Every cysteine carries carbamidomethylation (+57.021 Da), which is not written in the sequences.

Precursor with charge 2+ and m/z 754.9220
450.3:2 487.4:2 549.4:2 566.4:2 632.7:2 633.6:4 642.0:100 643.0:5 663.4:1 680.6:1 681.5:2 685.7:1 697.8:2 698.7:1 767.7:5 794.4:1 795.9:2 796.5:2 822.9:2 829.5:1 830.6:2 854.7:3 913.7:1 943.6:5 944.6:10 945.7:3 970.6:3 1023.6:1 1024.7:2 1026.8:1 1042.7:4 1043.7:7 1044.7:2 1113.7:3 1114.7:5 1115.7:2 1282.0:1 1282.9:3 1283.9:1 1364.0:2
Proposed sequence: LNPAAVNNEVNLLK
Confidence in the match: high, 90%
Mods: none
Theoretical neutral mass: 1507.8358 Da
Mass error: -4.2 ppm
Intensity explained: 10%
Cleavages seen: 4 of 13
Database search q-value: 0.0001
Protein match: Outer dynein arm docking complex subunit 2 (ARMC4, A0A8V0XG65)
Position in protein: 240-253
Taxon: Gallus gallus
Residues the ladder does not order: L1-A4, N7-V10, N11-K14
Peak annotations: y_4 = 487.4, y_8 = 943.6, y_9 = 1042.7, y_10 = 1113.7, b_6 = 566.4, b_5-NH3 = 450.3, b_6-NH3 = 549.4

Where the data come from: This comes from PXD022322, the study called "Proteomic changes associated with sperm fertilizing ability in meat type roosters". Sampled organism(s): Gallus gallus. Sample details: material: spermatozoa. The protein sample was treated with trypsin for digestion. Mass spectrometer: LTQ Orbitrap Velos. Fragments were measured at unit resolution, so match them within 0.5 m/z.